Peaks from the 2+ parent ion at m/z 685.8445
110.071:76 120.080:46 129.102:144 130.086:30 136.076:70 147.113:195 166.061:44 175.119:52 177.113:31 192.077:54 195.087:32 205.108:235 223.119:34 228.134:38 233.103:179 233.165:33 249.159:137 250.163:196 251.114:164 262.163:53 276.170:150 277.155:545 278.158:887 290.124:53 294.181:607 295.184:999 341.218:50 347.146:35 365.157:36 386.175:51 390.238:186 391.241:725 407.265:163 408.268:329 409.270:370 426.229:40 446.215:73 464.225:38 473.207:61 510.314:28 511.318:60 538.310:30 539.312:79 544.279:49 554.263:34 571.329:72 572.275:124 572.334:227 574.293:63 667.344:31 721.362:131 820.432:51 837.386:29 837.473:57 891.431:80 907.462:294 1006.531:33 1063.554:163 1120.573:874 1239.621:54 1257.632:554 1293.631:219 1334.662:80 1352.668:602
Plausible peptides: {"[Acetyl]-AHGGVSVFGGVGER": "low"}
Assignments: 110.07 [imm. H]; 120.08 [imm. F]; 175.12 [y1]; 223.12 [a2]; 233.10 [b2-H2O]; 251.11 [b2]; 290.12 [b3-H2O]; 347.15 [b4-H2O]; 365.16 [b4]; 446.22 [b5-H2O]; 464.23 [b5]; 574.29 [y6]; 721.36 [y7]; 820.43 [y8]; 907.46 [y9]; 1006.53 [y10]; 1063.55 [y11]; 1120.57 [y12]; 1239.62 [y13-H2O]; 1257.63 [y13]

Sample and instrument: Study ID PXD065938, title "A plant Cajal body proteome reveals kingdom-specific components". The sample comes from Nicotiana benthamiana. The study isolates plant Cajal bodies from Nicotiana benthamiana leaves by fluorescence-activated nuclei and particle sorting of coilin-GFP-labelled particles and profiles them by label-free proteomics against nuclear input and negative-control samples. TurboID proximity labelling with Cajal body proteins as baits, against free TurboID, complements the isolated proteome. The deposited runs are search-engine peak list partitions, each pooling spectra from all samples of one experiment. Sample details: material: leaf nuclear fractions and isolated Cajal bodies; extract: fluorescence-activated sorted nuclei and particles, crosslink reversed; method: label-free, Orbitrap Exploris 480, top20 HCD; pooled peak list. Protease: trypsin. The peak lists were processed by MaxQuant, which moves fragments of known charge to their 1+ m/z.